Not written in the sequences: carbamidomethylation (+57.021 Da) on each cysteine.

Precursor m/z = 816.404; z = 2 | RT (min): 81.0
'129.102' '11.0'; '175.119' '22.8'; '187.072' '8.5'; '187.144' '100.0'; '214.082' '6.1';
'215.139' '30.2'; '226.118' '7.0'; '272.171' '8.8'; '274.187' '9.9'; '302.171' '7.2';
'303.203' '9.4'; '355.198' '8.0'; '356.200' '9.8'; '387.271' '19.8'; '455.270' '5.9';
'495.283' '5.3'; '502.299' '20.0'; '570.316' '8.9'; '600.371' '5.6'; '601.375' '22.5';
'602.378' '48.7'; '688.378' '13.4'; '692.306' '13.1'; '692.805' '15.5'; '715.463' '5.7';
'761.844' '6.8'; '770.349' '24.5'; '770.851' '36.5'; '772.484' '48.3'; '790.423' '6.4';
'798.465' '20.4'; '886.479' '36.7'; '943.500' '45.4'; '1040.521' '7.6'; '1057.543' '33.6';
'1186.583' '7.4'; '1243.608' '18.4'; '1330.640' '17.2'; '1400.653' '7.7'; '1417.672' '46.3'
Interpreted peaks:
175.119: y(1)
187.072: int(GE)
187.144: a(2)
215.139: b(2)
274.187: y(2)
302.171: b(3)
387.271: y(3)
502.299: y(4)
688.378: y(5)
886.479: y(7)
943.500: y(8)
1040.521: y(9)-NH3
1057.543: y(9)
1186.583: y(10)
1243.608: y(11)
1330.640: y(12)
1400.653: y(13)-NH3
1417.672: y(13)
Match: TISSGENGPTWDIVR
Match confidence: 99%
Modifications: none | Monoisotopic mass: 1630.7951 Da | Explained intensity: 57% | Bonds covered: 12 of 14 | Protein match: Cadherin-related family member 1 (GEV33_013496, A0A8J6H728) | Position in protein: 2710-2724 | Order taken from the database: T1-I2, P9-T10

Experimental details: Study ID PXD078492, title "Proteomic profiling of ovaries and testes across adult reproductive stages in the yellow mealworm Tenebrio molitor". Sample source (organism): Tenebrio molitor. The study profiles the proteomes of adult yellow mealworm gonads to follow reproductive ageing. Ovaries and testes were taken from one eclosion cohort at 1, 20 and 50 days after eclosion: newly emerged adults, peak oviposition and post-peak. Sample conditions: material: ovary; time: 1 days post-eclosion. The protein sample was treated with trypsin for digestion. Peptides were fragmented with HCD and the spectra were recorded on Q Exactive HF.